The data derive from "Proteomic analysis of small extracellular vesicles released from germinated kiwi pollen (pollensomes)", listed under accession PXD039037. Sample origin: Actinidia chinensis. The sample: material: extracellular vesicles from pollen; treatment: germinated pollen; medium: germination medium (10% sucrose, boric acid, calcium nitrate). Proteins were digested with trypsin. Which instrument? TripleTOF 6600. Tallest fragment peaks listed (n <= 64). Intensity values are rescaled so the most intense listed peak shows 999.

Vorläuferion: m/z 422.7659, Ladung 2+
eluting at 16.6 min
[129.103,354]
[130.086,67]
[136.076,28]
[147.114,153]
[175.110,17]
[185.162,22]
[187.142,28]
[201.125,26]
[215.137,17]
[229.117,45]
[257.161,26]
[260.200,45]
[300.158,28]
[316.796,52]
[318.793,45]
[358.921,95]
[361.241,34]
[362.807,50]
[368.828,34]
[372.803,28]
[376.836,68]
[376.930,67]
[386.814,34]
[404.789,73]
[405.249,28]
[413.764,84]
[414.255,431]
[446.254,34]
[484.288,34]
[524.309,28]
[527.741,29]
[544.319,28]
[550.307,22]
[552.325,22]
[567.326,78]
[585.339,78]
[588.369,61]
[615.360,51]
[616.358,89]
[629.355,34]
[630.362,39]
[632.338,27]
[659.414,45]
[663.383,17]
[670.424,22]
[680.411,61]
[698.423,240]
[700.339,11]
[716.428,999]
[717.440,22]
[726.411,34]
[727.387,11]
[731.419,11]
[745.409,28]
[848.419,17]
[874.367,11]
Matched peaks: y8 (716.43), prec-17^2+ (414.26), y1-18 (129.10), b8 (698.42), y1 (147.11), prec-18^2+ (413.76), b7-18 (567.33), b7 (585.34), y1-17 (130.09), y6 (588.37), b8-18 (680.41), y2 (260.20), y7 (659.41), y3 (361.24), b6 (484.29), b3 (257.16), a8 (670.42), internal IT (215.14)
Best candidate: KGAGGITIK, 0.99
PTMs: none
Monoisotopic mass: 843.5178 Da
Intensity explained: 68%
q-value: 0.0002
Source protein: Profilin (CEY00_Acc23293, A0A2R6Q4Z0)
Order taken from the database: G4-I6